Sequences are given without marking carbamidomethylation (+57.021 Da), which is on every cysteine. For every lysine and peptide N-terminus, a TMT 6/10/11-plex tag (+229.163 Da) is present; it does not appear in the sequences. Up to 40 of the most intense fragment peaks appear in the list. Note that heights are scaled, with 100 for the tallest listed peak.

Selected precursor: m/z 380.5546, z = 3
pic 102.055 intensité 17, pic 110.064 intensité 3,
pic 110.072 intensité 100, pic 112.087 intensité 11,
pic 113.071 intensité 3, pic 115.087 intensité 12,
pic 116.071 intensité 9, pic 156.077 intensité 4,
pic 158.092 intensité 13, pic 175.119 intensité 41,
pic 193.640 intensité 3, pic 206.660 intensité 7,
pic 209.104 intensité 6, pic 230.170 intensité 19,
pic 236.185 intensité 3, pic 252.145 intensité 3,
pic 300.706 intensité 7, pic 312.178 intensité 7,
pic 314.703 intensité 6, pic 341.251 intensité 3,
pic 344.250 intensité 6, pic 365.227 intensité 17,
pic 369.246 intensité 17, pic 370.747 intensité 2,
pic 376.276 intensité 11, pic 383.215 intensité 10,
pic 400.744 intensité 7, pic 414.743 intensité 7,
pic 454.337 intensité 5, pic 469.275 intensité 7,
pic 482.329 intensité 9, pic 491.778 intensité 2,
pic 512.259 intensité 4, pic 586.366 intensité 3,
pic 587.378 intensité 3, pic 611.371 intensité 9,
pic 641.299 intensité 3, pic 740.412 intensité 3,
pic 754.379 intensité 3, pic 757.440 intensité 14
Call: RLEEAHR (firm)
Modifications: only the fixed ones | Precursor mass error: +0.9 ppm | Explained intensity: 68% | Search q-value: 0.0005 | Residues whose order the peaks leave open: none
Explained peaks:
immonium H	110.072
y(1)	175.119
tag ion	230.170
immonium E	102.055
b(4)	757.440
y(1)-NH3	158.092
immonium R-NH3	112.087
y(3)	383.215
b(2)-NH3	482.329
b(3)-NH3	611.371
y(2)	312.178
b(5)++	414.743
AH internal	209.104
b(3)++	314.703
y(4)	512.259
b(4)-NH3	740.412
y(6)	754.379
y(5)	641.299
b(1)++	193.640

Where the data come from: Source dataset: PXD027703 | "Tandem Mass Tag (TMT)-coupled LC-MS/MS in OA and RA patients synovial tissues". Source organism: Homo sapiens. Experimental condition: run type: fraction series; material: synovial tissue; mixed groups: rheumatoid arthritis pools and osteoarthritis pools; extract: high pH reversed-phase peptide fraction. Proteolysis was carried out with trypsin. Fragmentation by HCD; spectra measured on Q Exactive.